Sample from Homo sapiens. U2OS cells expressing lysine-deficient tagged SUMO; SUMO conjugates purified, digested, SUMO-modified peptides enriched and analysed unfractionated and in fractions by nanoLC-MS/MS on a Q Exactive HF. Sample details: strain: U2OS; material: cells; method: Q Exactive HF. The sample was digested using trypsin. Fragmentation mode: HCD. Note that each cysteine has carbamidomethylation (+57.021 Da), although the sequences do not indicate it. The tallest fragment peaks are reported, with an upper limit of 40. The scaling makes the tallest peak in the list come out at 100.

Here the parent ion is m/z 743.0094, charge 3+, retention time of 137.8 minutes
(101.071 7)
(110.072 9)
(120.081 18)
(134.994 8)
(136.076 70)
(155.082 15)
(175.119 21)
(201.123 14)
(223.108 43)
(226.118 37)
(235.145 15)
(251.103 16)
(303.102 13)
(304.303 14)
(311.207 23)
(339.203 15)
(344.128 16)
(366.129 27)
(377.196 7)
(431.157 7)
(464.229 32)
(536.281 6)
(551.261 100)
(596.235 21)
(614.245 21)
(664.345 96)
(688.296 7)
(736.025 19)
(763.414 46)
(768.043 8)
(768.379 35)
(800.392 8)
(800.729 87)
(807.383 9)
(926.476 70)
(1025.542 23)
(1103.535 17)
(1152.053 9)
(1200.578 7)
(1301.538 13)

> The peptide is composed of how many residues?
The peptide has 20 residues.

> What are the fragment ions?
175.119 y1 +R; 377.196 y3 +MA; 464.229 y4 +S; 551.261 y5 +S; 664.345 y6 +L; 763.414 y7 +V; 926.476 y8 +Y; 1025.542 y9 +V; 807.383 y15²⁺; 251.103 b2 +SY; 366.129 b3 +D; 614.245 b5 +FT; 1301.538 b12; 596.235 b5-H2O; 223.108 a2; 201.123 LS internal; 344.128 PMD internal; 431.157 PMDS internal; 120.081 Imm-F; 136.076 Imm-Y

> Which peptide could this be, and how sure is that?
SYDFTPMDSSAVYVLSSMAR, probability 99%

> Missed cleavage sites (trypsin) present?
No missed cleavages.

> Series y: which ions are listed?
y1, y3, y4, y5, y6, y7, y8, y9 and y15.